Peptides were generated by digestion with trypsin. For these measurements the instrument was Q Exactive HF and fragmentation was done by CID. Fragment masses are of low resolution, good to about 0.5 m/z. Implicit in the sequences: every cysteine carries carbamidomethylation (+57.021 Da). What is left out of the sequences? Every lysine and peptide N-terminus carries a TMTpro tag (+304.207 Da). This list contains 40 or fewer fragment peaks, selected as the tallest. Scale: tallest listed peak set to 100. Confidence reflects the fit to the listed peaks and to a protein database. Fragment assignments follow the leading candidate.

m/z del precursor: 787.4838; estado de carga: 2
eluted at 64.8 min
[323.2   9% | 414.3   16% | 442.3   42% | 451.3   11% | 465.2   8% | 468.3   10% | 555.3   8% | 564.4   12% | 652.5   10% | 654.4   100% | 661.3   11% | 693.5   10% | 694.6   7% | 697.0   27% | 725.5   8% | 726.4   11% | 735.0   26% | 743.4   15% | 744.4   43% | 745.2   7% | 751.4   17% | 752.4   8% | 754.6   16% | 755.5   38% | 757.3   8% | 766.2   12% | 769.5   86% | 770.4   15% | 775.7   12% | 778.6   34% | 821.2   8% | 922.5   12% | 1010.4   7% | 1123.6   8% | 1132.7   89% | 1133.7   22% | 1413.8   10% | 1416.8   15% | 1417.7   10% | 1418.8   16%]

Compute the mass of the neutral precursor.
With 1.00728 as the proton mass, (m/z − 1.00728) × 2 = 1572.953 Da.

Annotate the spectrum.
451.3 -> y1 +K; 564.4 -> y2 +L; 693.5 -> y3 +E; 922.5 -> y5 +TQ; 1132.7 -> y7 +PL; 442.3 -> b1 +H; 652.5 -> b3 +PL; 1010.4 -> b6 +TQE; 1123.6 -> b7 +L; 414.3 -> a1; 725.5 -> a4; 778.6 -> prec-H2O^2+; 1133.7 -> y7 isotope

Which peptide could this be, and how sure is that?
HPLTQELK
Posterior probability: 99%
Not ruled out: n/a

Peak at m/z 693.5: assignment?
mz=693.5; ion=y3; description=the last 3 residues (ELK), charge 1+

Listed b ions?
b1, b3, b6 and b7.

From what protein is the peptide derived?
Small ribosomal subunit protein bS6m (MRPS6, P82932), residues 96 to 103.

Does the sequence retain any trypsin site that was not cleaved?
No missed sites.